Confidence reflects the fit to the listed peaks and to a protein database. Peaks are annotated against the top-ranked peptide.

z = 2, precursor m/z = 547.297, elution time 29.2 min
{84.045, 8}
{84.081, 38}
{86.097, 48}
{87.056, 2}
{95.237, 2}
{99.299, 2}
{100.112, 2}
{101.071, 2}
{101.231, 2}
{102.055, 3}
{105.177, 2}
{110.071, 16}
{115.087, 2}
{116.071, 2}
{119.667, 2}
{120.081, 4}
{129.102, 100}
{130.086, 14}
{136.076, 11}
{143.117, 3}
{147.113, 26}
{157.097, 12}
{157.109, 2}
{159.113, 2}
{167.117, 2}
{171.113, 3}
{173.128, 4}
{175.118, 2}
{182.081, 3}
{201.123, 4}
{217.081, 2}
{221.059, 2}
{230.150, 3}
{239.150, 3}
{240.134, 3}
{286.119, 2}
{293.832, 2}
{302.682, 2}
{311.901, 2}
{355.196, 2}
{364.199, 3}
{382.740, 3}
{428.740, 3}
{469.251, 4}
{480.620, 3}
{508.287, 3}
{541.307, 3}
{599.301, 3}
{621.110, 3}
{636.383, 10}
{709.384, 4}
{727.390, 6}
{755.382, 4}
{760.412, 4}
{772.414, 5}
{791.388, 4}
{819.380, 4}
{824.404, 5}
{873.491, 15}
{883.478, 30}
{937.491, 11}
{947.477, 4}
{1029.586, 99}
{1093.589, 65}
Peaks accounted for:
mz,ion
147.113,y1 +K
709.384,y5
355.196,y5++
824.404,y6 +D
937.491,y7 +L
469.251,y7++
157.097,b2 +GV
541.307,b5 +LDR
819.380,b7 +M[+15.9949]M
947.477,b8 +K
130.086,y1-NH3
760.412,y6-CH4SO
873.491,y7-CH4SO
755.382,b7-CH4SO
883.478,b8-CH4SO
129.102,a2
791.388,a7
1093.589,precursor
84.081,imm(K-NH3)
86.097,imm(L/I)
First choice: GVLDRM[+15.9949]MKK (confidence 70%) or GVLDRMM[+15.9949]KK (confidence 25%)
Protein's organism: Homo sapiens

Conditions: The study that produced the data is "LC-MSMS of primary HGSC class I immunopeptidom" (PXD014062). The biological material was derived from Homo sapiens. Survey of the MHC class I immunopeptidome of primary high-grade serous ovarian cancer tumors to find tumor-specific antigens, including those from non-exonic and aberrantly expressed sequences. Each tumor was analysed separately, with some tumors injected twice; there are no treatment or control groups. Sample details: material: ovarian tumor tissue; clinical group: high-grade serous ovarian carcinoma; extract: MHC class I immunoprecipitated peptides (W6/32). No enzymatic digestion preceded the measurement of these peptides. Instrument for these spectra: Q Exactive HF.